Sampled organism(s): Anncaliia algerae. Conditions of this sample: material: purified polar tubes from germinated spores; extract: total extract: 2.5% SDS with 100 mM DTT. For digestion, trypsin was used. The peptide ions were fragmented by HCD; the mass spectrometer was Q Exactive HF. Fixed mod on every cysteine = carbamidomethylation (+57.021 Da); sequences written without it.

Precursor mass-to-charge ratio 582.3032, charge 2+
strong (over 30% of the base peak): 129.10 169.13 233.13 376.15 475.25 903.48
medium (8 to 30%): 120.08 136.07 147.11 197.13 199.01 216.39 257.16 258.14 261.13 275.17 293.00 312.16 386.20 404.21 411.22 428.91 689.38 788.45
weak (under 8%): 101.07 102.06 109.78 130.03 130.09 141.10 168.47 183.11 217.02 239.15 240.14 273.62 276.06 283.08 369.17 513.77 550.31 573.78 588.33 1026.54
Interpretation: M(ox)IDVTIAEQK
Probability: 99%
Could also be: nothing close
Calculated monoisotopic mass: 1162.5904 Da
Precursor error: +1.3 ppm
Explained intensity: 69%
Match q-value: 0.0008
Assignments: y1 (147.11) | y2 (275.17) | y3 (404.21) | y4 (475.25) | y5 (588.33) | y6 (689.38) | y7 (788.45) | y8 (903.48) | b2 (261.13) | b3 (376.15) | y1-H2O (129.10) | y1-NH3 (130.09) | y2-H2O (257.16) | y2-NH3 (258.14) | y3-H2O (386.20) | b2-CH4SO (197.13) | b3-CH4SO (312.16) | b4-CH4SO (411.22) | a2 (233.13) | precursor-NH3++ (573.78) | Q immonium (101.07) | E immonium (102.06)